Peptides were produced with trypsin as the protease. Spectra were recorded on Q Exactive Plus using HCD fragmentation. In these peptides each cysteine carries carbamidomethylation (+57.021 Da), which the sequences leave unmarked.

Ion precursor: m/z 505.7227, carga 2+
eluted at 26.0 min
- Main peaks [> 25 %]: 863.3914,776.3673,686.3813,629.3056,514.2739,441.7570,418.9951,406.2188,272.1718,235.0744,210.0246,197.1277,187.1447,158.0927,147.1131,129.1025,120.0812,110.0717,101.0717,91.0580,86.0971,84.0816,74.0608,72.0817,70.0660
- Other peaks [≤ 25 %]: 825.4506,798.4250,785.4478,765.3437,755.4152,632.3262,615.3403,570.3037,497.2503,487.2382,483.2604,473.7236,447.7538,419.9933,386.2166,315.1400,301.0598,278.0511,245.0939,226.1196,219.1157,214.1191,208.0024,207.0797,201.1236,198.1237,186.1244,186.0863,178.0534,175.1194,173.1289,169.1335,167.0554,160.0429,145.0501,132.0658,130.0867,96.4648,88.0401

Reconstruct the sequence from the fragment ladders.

With m/z 505.7227 and charge 2+, the precursor has a neutral mass of 1009.431 Da.

We read the y series from the C-terminus, starting from water plus a proton (19.018):
y1 175.1194: +156.1016 = R
y2 272.1718: +97.0524 = P
y3 386.2166: +114.0448 = N
y4 514.2739: +128.0573 = Q
y5 629.3056: +115.0317 = D
y6 776.3673: +147.0617 = F
y7 863.3914: +87.0241 = S
Delta mass, final y ion to intact peptide (MH+): 147.05 = M(+15.99)

Peptide match M[Oxidation]SFDQNPR; calc. mass 1009.429 Da.

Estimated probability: 99%
Labelled peaks:
mz,ion
175.12,y1
272.17,y2
386.22,y3
514.27,y4
629.31,y5
776.37,y6
863.39,y7
235.07,b2
158.09,y1-NH3
497.25,y4-NH3
207.08,a2
473.72,precursor-CH4SO^2
70.07,imm. P
88.04,imm. D
101.07,imm. Q
120.08,imm. F